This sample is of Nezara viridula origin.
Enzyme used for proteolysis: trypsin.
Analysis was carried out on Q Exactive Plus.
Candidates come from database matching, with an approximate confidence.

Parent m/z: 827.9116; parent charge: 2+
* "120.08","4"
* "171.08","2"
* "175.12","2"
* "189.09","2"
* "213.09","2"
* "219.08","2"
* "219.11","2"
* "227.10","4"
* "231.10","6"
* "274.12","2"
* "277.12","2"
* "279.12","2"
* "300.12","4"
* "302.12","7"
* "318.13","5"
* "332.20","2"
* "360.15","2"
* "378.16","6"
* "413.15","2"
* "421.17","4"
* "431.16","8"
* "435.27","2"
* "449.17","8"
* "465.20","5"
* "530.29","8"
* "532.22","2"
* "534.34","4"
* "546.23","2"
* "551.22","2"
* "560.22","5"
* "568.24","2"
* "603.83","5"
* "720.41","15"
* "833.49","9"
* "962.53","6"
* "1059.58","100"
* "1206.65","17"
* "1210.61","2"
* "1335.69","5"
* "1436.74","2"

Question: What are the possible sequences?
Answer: MSTEFPEIGEVFIR - very high, 99%

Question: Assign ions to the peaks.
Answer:
| m/z | ion |
|---|---|
| 120.08 | F immonium |
| 171.08 | internal ST-H2O |
| 175.12 | y1 |
| 189.09 | internal ST |
| 213.09 | internal TE-H2O |
| 219.08 | b2 |
| 227.10 | internal PE |
| 231.10 | internal TE |
| 277.12 | internal EF |
| 300.12 | internal STE-H2O |
| 302.12 | b3-H2O |
| 318.13 | internal STE |
| 360.15 | internal TEF-H2O |
| 378.16 | internal TEF |
| 421.17 | a4 |
| 431.16 | b4-H2O |
| 435.27 | y3 |
| 449.17 | b4 |
| 465.20 | internal STEF |
| 530.29 | y9^2 |
| 534.34 | y4 |
| 603.83 | y10^2 |
| 720.41 | y6 |
| 833.49 | y7 |
| 962.53 | y8 |
| 1059.58 | y9 |
| 1206.65 | y10 |
| 1335.69 | y11 |
| 1436.74 | y12 |

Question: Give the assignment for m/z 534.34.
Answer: Ion y4 is the peak at m/z 534.34: the last 4 residues (VFIR), charge 1+.

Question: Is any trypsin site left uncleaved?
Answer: No missed cleavages.